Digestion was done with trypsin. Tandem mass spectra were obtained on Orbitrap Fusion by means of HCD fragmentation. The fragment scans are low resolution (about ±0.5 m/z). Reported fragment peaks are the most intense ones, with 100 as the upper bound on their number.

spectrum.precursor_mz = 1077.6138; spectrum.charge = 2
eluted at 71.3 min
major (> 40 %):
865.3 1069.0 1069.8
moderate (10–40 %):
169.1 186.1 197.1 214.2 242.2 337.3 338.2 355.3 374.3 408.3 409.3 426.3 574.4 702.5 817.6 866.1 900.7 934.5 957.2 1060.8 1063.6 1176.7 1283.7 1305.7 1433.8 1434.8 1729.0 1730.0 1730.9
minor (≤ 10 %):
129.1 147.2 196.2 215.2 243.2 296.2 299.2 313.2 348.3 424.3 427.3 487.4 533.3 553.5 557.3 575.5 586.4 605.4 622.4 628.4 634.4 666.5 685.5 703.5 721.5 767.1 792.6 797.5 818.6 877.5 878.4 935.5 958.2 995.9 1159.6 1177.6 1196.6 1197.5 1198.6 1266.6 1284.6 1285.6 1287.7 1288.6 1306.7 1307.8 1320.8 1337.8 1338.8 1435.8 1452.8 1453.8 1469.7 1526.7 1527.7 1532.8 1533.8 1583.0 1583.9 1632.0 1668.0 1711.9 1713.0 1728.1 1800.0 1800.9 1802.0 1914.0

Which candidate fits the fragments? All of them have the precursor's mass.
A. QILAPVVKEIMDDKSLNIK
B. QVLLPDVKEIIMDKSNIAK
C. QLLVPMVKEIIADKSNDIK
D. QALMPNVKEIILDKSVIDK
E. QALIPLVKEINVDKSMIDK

The answer is A.

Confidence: very strong
Peak labels:
147.2	y1+ +K
374.3	y3+ +NI
487.4	y4+ +L
574.4	y5+ +S
702.5	y6+ +K
817.6	y7+ +D
1063.6	y9+ +MD
1176.7	y10+ +I
1305.7	y11+ +E
1433.8	y12+ +K
1532.8	y13+ +V
767.1	y13++
1632.0	y14+ +V
1729.0	y15+ +P
865.3	y15++
1800.0	y16+ +A
900.7	y16++
957.2	y17++ +L
242.2	b2+ +QI
355.3	b3+ +L
426.3	b4+ +A
622.4	b6+ +PV
721.5	b7+ +V
1337.8	b12+
1452.8	b13+ +D
1668.0	b15+ +KS
129.1	y1-H2O+
557.3	y5-NH3+
685.5	y6-NH3+
1159.6	y10-NH3+
1287.7	y11-H2O+
1288.6	y11-NH3+
1711.9	y15-NH3+
337.3	b3-H2O+
338.2	b3-NH3+
408.3	b4-H2O+
605.4	b6-NH3+
1320.8	b12-NH3+
214.2	a2+
1069.0	precursor-H2O++
427.3	b4+ iso1
575.5	y5+ iso1
818.6	y7+ iso1
1177.6	y10+ iso1
1306.7	y11+ iso1
1338.8	b12+ iso1
1453.8	b13+ iso1
1533.8	y13+ iso1
1713.0	y15-NH3+ iso1
1730.0	y15+ iso1
1800.9	y16+ iso1